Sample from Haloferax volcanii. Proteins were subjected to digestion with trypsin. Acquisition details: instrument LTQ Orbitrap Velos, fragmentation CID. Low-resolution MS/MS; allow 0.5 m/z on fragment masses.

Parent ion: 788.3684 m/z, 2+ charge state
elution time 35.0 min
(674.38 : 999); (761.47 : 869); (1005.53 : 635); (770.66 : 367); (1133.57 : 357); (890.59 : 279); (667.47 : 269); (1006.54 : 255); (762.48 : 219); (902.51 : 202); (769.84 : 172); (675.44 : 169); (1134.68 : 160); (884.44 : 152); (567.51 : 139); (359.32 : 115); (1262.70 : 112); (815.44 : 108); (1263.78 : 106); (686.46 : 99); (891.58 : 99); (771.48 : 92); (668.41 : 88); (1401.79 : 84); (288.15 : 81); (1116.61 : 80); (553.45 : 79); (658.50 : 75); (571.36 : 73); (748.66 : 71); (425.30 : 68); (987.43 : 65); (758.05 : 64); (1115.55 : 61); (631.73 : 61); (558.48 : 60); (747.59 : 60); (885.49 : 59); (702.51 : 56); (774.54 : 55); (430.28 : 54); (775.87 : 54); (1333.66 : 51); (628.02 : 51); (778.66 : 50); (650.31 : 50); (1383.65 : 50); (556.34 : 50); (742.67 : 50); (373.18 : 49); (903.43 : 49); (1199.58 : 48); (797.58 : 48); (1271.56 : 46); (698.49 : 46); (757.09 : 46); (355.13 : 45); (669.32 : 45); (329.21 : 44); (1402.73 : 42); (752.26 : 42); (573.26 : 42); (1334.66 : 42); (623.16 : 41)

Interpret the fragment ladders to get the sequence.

The precursor's neutral mass is 1574.722 Da, given m/z 788.3684 and charge 2+.

Reading from the C-terminal end, the y series starts at water plus a proton (19.018):
y2 288.15: +269.13 = a gap that could be L/I + R
y3 359.32: +71.17 = A
y4 430.28: +70.96 = A
y6 674.38: +244.10 = a gap that could be D + E, or F + P, or L/I + M, or M(+15.99) + P
y7 761.47: +87.09 = S
y8 890.59: +129.12 = E
y9 1005.53: +114.94 = D
y10 1133.57: +128.04 = K/Q
y11 1262.70: +129.13 = E
y12 1333.66: +70.96 = A
Last y ion to MH+: 242.07 = a gap that could be E + L/I, or K/Q + N

The b ions, taken from the N-terminus, build up from a proton (1.007):
b(n) 571.36: +570.35 = a gap (residues unknown)
b(n) 686.46: +115.10 = D
b(n) 815.44: +128.98 = E
b(n) 902.51: +87.07 = S
b(n) 1401.79: +499.28 = a gap (residues unknown)
Between the last b ion and the whole peptide (MH+ - H2O): 155.93 = R

b 1401.79 plus y 288.15 differs from the neutral mass plus two protons by 113.20 = L/I

What the steps support is <242.07>AE(K/Q)DES<244.10>AALR; they leave the rest open. L is written for L/I.

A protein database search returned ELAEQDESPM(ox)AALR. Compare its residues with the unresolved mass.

- EL: calculated 242.127, observed 242.07
- PM(ox): calculated 244.088, observed 244.10
Whole peptide: calculated 1574.725 Da, measured 1574.722.

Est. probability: 0.99
Fragment annotation: 288.15 [y2+]; 359.32 [y3+]; 430.28 [y4+]; 674.38 [y6+]; 761.47 [y7+]; 890.59 [y8+]; 1005.53 [y9+]; 1133.57 [y10+]; 567.51 [y10++]; 1262.70 [y11+]; 1333.66 [y12+]; 667.47 [y12++]; 571.36 [b5+]; 686.46 [b6+]; 815.44 [b7+]; 902.51 [b8+]; 1401.79 [b13+]; 987.43 [y9-H2O+]; 1115.55 [y10-H2O+]; 1116.61 [y10-NH3+]; 425.30 [b4-H2O+]; 553.45 [b5-H2O+]; 797.58 [b7-H2O+]; 884.44 [b8-H2O+]; 1199.58 [b11-H2O+]; 1271.56 [b12-NH3+]; 1383.65 [b13-H2O+]; 675.44 [y6+ isotope]; 762.48 [y7+ isotope]; 891.58 [y8+ isotope]; 903.43 [b8+ isotope]; 1006.54 [y9+ isotope]; 1134.68 [y10+ isotope]; 1263.78 [y11+ isotope]; 1334.66 [y12+ isotope]; 1402.73 [b13+ isotope]